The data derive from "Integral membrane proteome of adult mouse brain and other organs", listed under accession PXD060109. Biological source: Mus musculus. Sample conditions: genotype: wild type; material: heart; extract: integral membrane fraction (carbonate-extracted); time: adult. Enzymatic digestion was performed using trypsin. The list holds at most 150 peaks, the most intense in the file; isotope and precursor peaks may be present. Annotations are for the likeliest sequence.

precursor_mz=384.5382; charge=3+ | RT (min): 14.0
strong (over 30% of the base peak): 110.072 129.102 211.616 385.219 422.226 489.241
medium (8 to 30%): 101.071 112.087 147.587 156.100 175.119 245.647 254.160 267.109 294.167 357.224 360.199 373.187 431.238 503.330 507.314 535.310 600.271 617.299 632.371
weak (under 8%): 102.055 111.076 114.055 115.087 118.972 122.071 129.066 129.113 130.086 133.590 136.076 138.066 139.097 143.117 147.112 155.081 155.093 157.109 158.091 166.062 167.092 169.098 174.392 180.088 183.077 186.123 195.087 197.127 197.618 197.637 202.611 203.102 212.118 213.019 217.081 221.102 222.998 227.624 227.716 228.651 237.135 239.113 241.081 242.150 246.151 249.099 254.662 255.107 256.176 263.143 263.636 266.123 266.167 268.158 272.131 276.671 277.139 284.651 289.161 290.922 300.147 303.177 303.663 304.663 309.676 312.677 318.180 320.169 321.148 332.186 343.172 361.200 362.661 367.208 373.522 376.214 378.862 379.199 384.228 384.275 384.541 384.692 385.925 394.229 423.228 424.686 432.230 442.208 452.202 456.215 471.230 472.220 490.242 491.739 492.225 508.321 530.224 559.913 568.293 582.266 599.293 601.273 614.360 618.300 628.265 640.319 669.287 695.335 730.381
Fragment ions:
imm(H) 110.072
b3 422.226
y4 489.241
b3²⁺ 211.616
b2 294.167
y5 617.299
imm(Q) 101.071
y5-NH3 600.271
y1 175.119
y3 360.199
b4 535.310
imm(R-NH3) 112.087
a4 507.314
b2²⁺ 147.587
y6 730.381
b3-H2O²⁺ 202.611
precursor-NH3³⁺ 378.862
y5 iso1 618.300
y5-NH3 iso1 601.273
y1-NH3 158.091
imm(E) 102.055
y3 iso1 361.200
b2-NH3 277.139
y2 289.161
b5²⁺ 332.186
y5-H2O 599.293
y4-H2O 471.230
y4 iso1 490.242
b3²⁺ iso1 212.118
y5-H2O²⁺ 300.147
precursor-NH3³⁺ iso1 379.199
precursor³⁺ 384.541
b3 iso1 423.228
a1 129.113
b3-NH3²⁺ 203.102
a3 394.229
internal QL 242.150
y1-H2O 157.109
b7²⁺ 432.230
imm(H) iso1 111.076
b4²⁺ 268.158
y4-NH3 472.220
internal HQ 266.123
a4 iso1 508.321
y3-NH3 343.172
Candidates, best first: {"RHQLQEANR": "almost certain"}
Mods: none
Formula: C46H78N20O15
Mass error: -2.4 ppm
Backbone bonds with an ion: 7 of 8
From protein: Clustered mitochondria protein homolog (Cluh, Q5SW19)
Taxon: Mus musculus
Observed mass: 1150.593 Da
Residues whose order the peaks leave open: R1-H2